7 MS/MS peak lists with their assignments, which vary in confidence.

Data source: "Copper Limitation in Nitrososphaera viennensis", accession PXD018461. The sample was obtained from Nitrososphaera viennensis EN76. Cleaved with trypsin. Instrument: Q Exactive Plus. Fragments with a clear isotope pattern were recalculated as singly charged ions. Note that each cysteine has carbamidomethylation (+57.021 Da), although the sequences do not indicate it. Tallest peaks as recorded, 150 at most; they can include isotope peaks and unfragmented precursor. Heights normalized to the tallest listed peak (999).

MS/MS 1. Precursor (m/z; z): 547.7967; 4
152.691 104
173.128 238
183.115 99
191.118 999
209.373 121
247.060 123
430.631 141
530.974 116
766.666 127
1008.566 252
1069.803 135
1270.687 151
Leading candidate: FASLKIEEVYTFDRLASAK (weak)
Assignments: 1008.566 y9 | 1270.687 y11 | 191.118 a2

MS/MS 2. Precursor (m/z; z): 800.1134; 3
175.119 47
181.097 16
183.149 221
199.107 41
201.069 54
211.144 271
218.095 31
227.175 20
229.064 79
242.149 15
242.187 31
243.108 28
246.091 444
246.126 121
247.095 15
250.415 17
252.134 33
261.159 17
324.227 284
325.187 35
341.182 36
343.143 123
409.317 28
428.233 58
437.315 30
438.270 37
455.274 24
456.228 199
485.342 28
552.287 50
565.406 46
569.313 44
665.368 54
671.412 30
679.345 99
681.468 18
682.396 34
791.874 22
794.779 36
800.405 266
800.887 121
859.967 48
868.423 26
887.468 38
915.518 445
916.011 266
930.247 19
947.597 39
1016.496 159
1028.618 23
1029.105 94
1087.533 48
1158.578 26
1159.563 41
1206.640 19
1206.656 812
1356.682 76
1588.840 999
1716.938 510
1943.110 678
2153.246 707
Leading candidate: MNPILLKPLGDYRSEVIINGR (strong)
Assignments: 175.119 y1 | 1206.656 y10 | 1588.840 y14 | 1716.938 y15 | 915.518 y16^2+ | 1943.110 y17 | 2153.246 y19 | 246.091 b2 | 343.143 b3 | 456.228 b4 | 569.313 b5 | 682.396 b6 | 229.064 b2-17 | 552.287 b5-17 | 665.368 b6-17 | 218.095 a2 | 428.233 a4 | 183.149 int(PI-28) | 211.144 int(PI) | 227.175 int(IL) | 242.187 int(LK) | 324.227 int(PIL) | 325.187 int(NPI) | 437.315 int(PILL) | 438.270 int(NPIL) | 565.406 int(PILLK) | 247.095 b2 isotope

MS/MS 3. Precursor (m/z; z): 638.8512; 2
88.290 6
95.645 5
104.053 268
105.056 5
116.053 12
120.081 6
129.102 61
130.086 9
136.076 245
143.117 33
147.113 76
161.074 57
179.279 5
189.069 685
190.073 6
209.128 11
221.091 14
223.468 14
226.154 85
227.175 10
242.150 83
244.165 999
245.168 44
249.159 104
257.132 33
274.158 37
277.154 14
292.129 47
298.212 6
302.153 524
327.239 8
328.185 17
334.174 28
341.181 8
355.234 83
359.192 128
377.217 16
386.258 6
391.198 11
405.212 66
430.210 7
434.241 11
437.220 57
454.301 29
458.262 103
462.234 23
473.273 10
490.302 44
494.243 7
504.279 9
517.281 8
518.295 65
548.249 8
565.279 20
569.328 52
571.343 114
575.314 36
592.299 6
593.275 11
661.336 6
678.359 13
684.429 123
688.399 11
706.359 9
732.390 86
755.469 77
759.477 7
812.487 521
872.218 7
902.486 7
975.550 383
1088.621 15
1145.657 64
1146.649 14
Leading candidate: MGLYGALIVDPK (very strong)
Assignments: 147.113 y1 | 244.165 y2 | 359.192 y3 | 458.262 y4 | 571.343 y5 | 684.429 y6 | 755.469 y7 | 812.487 y8 | 975.550 y9 | 1145.657 y11 | 189.069 b2 | 302.153 b3 | 593.275 b6 | 706.359 b7 | 129.102 y1-18 | 130.086 y1-17 | 226.154 y2-18 | 341.181 y3-18 | 161.074 a2 | 274.158 a3 | 565.279 a6 | 678.359 a7 | 221.091 int(YG) | 227.175 int(LI) | 242.150 int(GAL) | 249.159 int(LY-28) | 277.154 int(LY) | 292.129 int(YGA) | 298.212 int(ALI) | 328.185 int(IVD) | 334.174 int(GLY) | 355.234 int(GALI) | 391.198 int(GLYG) | 405.212 int(LYGA) | 104.053 Imm-M | 136.076 Imm-Y | 105.056 Imm-M isotope | 190.073 b2 isotope | 245.168 y2 isotope

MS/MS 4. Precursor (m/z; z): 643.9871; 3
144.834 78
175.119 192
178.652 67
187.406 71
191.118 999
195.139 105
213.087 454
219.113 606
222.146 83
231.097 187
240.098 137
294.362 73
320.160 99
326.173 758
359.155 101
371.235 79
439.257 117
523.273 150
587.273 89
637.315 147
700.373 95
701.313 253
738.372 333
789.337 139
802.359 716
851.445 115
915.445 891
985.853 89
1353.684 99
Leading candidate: FATEQPDLILTNGM(ox)AHR (very strong)
Assignments: 175.119 y1 | 587.273 y5 | 701.313 y6 | 802.359 y7 | 915.445 y8 | 1353.684 y12 | 219.113 b2 | 320.160 b3 | 789.337 b7 | 523.273 y5-64 | 637.315 y6-64 | 851.445 y8-64 | 191.118 a2 | 213.087 int(PD) | 231.097 int(TE) | 326.173 int(PDL) | 359.155 int(TEQ) | 439.257 int(PDLI)

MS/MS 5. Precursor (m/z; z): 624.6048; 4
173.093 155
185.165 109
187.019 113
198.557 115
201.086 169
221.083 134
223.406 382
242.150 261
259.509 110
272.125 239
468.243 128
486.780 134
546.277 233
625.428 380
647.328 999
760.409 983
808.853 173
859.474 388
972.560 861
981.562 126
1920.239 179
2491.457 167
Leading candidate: AVAEAINKLIDTGAGVLVITHYAR (strong)
Assignments: 546.277 y4 | 647.328 y5 | 760.409 y6 | 859.474 y7 | 972.560 y8 | 486.780 y8^2+ | 242.150 b3 | 173.093 int(AE-28) | 201.086 int(AE) | 272.125 int(AEA)

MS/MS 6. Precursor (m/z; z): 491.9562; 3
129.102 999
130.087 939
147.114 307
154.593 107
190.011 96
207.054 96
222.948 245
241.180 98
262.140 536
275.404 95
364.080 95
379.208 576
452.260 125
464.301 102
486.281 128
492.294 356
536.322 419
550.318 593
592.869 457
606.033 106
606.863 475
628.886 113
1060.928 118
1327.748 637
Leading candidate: RYNISRLPVIDK (strong)
Assignments: 147.114 y1 | 262.140 y2 | 452.260 b7^2+ | 550.318 b9^2+ | 606.863 b10^2+ | 1327.748 b11 | 129.102 y1-18 | 130.087 y1-17 | 486.281 prec-17^3+

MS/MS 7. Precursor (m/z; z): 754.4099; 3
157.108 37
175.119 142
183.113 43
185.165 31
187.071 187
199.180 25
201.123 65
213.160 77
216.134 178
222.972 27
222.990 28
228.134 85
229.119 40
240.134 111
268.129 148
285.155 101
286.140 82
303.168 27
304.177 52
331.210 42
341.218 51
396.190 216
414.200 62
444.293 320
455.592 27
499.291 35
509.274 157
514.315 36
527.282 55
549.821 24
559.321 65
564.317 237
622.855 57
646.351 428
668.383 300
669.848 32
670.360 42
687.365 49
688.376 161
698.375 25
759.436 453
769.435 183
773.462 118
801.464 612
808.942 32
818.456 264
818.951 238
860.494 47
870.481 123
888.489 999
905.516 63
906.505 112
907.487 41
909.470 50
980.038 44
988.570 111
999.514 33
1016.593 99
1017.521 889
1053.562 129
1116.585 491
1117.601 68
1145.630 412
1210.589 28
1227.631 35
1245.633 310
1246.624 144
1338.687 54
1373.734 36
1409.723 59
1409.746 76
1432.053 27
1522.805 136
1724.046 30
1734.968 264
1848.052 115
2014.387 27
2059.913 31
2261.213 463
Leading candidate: RFPLSSLSKEVEELSDLGVR (very strong)
Assignments: 175.119 y1 | 331.210 y3 | 444.293 y4 | 559.321 y5 | 646.351 y6 | 759.436 y7 | 1017.521 y9 | 1116.585 y10 | 1245.633 y11 | 304.177 b2 | 514.315 b4 | 688.376 b6 | 801.464 b7 | 888.489 b8 | 1016.593 b9 | 1145.630 b10 | 622.855 b11^2+ | 1373.734 b12 | 909.470 b16^2+ | 157.108 y1-18 | 999.514 y9-18 | 1227.631 y11-18 | 670.360 b6-18 | 870.481 b8-18 | 564.317 b10-18^2+ | 773.462 a7 | 860.494 a8 | 2261.213 prec | 183.113 int(LS-18) | 201.123 int(LS) | 216.134 int(SK) | 229.119 int(EV) | 286.140 int(DLG)